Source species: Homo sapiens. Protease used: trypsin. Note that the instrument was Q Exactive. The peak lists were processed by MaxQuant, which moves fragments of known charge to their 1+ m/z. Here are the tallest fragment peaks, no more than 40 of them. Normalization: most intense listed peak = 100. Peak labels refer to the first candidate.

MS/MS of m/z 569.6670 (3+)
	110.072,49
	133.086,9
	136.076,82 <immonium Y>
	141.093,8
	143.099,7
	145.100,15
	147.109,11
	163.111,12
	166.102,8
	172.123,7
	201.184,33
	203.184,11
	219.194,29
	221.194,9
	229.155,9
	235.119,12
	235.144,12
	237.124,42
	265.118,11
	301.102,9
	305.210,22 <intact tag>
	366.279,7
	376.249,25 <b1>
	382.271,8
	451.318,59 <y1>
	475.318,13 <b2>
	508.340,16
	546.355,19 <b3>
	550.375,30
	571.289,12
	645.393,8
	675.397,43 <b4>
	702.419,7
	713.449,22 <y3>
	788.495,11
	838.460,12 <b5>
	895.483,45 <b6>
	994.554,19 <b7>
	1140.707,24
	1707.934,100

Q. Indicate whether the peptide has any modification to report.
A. Yes (an iTRAQ 8-plex tag on the N-terminus and an iTRAQ 8-plex tag on K10).

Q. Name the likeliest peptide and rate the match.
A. (itraq8)-AVAEYGVYVK(itraq8)
How sure: 99%

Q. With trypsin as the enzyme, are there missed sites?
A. Count: 0.

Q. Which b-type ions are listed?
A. b1, b2, b3, b4, b5, b6 and b7.